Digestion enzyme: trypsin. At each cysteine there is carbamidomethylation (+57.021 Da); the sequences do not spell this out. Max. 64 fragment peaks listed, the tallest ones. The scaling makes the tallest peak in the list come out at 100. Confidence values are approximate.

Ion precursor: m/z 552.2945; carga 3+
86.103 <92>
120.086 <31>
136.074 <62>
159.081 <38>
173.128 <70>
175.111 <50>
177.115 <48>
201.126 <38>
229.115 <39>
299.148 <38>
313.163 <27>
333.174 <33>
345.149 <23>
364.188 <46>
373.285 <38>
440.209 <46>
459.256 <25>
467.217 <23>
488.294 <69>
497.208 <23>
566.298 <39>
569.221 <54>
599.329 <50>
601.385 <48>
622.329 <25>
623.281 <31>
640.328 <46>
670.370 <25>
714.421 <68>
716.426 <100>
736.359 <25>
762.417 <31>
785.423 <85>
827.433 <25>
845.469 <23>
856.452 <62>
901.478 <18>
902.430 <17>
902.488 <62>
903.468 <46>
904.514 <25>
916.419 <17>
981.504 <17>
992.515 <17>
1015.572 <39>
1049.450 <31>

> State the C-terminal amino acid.
It is lysine (K).

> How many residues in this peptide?
It contains 14 residues.

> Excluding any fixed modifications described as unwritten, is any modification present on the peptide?
Yes, it bears deamidation on N9.

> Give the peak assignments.
y3 +LLK = 373.29; y5 +LD = 601.39; y6 +N[Deamidated] = 716.43; y7 +E = 845.47; y8 +G = 902.49; y9 +L = 1015.57; b2 +SI = 201.13; b3 +Y = 364.19; b5 +YL = 640.33; b5-H2O = 622.33; a2 = 173.13; Imm-Y = 136.07

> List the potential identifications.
{"SIYYLLGEN[Deamidated]LDLLK": "98%"}

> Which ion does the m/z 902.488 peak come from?
m/z 902.488 represents y8, namely the last 8 residues (GENLDLLK), charge 1+.

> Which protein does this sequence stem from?
Chaperone protein HtpG (htpG, P56116, Helicobacter pylori), residues 430 to 443.